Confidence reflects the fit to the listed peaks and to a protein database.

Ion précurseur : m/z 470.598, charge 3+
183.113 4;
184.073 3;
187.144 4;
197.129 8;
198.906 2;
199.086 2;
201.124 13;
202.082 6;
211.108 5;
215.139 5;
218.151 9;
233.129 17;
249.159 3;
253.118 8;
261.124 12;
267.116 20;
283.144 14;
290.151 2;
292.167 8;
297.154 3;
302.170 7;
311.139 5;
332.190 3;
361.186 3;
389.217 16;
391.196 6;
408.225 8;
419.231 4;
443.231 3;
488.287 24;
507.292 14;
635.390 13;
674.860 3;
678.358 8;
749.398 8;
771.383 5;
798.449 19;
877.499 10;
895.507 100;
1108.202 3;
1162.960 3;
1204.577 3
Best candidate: NSITVPYKVW(+3.99)AK 90%
Modified residues: oxidation to kynurenine on W10
Molecular formula: C66H104N16O18
Cleavages seen: 7 of 11
Species: Homo sapiens
Residues whose order the peaks leave open: N1-S2, I3-V5, A11-K12
Explained peaks: y2 218.151, y3 408.225, y4 507.292, y5 635.390, y6 798.449, y7 895.507, b2 202.082, y2-17 201.124, y3-17 391.196, b2-18 184.073, b3-18 297.154, int. IT-28 187.144, int. VP 197.129, int. IT 215.139, int. PY-28 233.129, int. PY 261.124, int. VW(+3.99) 290.151, int. YK 292.167, int. SIT 302.170, int. VW(+3.99)A 361.186, int. PYK 389.217, int. VPYK 488.287, int. PYKVW(+3.99) 678.358, int. PYKVW(+3.99)A 749.398

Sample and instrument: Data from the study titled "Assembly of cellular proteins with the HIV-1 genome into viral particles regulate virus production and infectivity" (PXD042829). The sample was taken from Homo sapiens. Peptides were produced with trypsin as the protease. The instrument in this experiment was Q Exactive. Fragment m/z values are singly charged equivalents where a charge could be assigned, and as recorded otherwise.